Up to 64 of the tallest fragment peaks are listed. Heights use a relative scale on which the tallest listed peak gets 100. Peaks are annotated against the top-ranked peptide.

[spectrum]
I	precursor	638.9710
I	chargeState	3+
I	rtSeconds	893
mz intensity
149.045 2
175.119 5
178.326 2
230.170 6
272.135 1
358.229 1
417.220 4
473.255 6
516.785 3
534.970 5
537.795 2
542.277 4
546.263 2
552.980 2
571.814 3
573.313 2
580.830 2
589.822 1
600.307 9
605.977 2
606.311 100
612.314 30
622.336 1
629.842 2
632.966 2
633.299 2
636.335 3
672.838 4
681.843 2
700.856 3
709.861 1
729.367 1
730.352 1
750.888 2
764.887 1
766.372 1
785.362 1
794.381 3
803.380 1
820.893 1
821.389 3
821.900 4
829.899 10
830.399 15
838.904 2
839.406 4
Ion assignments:
- y1 +R, 175.119
- y4 +GAN, 417.220
- y5 +E, 546.263
- y7++ +K(+229.16)E, 516.785
- b2 +(+229.16)-GA, 358.229
- b3 +D, 473.255
- y2-NH3, 272.135
- y11-H3PO4++, 672.838
- y12-H3PO4++, 730.352
- b4-H3PO4, 542.277
- b7-H3PO4, 785.362
- b8-H3PO4++, 571.814
- b9-H3PO4++, 636.335
- b10-H3PO4++, 700.856
- b11-H3PO4++, 729.367
- b12-H3PO4++, 764.887
- b13-H3PO4++, 821.900
- parent-H3PO4+++, 606.311
- parent-H2O+++, 632.966
- parent-NH3+++, 633.299
- intact tag, 230.170
Assignment: (+229.16)-GADS(+79.97)GGEK(+229.16)EEGANR
Match probability: 99%
Chemical formula: C68[13C]8H126N21[15N]2O32P; Calculated monoisotopic mass: 1913.8886 Da; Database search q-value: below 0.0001; Protein: Protein PBDC1 (Pbdc1, Q9D0B6); Residues: 181-194; Precursor neutral mass: 1913.891 Da; Order taken from the database: G1-A2, S4-E7, K8-E9, G11-N13

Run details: The sample material stems from Mus musculus. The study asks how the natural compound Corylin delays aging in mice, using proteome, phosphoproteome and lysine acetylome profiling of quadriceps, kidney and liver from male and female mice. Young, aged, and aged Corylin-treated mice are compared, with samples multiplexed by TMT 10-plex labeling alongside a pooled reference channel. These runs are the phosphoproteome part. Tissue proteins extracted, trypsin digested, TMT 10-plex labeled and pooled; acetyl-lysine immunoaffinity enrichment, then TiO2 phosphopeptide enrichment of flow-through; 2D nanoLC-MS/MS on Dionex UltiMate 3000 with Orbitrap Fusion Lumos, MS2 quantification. Digested with trypsin. Instrument = Orbitrap Fusion Lumos.